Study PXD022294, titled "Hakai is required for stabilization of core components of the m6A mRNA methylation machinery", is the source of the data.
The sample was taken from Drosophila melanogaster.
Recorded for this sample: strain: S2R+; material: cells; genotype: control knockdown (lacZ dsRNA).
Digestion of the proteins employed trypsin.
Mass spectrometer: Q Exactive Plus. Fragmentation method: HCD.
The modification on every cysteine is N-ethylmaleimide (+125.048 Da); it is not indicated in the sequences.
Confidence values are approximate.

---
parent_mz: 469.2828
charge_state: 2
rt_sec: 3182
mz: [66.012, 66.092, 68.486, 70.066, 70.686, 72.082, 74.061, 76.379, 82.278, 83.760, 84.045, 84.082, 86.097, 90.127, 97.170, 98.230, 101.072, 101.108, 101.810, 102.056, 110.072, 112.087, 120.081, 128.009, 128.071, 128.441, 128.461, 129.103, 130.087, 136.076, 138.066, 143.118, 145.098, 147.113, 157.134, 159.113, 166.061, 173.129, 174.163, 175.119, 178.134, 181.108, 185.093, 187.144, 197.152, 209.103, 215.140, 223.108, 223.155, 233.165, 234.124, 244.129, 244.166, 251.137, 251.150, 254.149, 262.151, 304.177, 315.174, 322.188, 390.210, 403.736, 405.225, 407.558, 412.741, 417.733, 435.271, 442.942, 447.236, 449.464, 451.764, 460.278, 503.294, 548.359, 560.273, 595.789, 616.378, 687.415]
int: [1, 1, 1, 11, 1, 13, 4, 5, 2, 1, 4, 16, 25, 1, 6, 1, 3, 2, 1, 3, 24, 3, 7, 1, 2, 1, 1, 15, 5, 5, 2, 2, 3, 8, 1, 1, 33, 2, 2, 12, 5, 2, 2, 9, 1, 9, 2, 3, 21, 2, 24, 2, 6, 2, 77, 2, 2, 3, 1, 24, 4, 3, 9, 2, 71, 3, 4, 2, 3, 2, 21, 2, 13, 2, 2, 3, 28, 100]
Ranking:
#1 LHAILQSR (confidence 0.99)
PTMs: none
Chemical formula: C41H72N14O11
Mass error: +0.6 ppm
Explained intensity: 62%
Bonds covered: 7 of 7
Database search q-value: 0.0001
Precursor neutral mass: 936.551 Da
Annotated peaks:
| m/z | ion |
|---|---|
| 175.119 | y1 |
| 262.151 | y2 |
| 390.210 | y3 |
| 503.294 | y4 |
| 616.378 | y5 |
| 687.415 | y6 |
| 412.741 | y7²⁺ |
| 251.150 | b2 |
| 322.188 | b3 |
| 435.271 | b4 |
| 548.359 | b5 |
| 403.736 | y7-H2O²⁺ |
| 304.177 | b3-H2O |
| 223.155 | a2 |
| 460.278 | prec-H2O²⁺ |
| 181.108 | int HA-CO |
| 209.103 | int HA |
| 84.045 | imm(Q-NH3) |
| 86.097 | imm(L/I) |
| 101.072 | imm(Q) |
| 110.072 | imm(H) |
| 112.087 | imm(R-NH3) |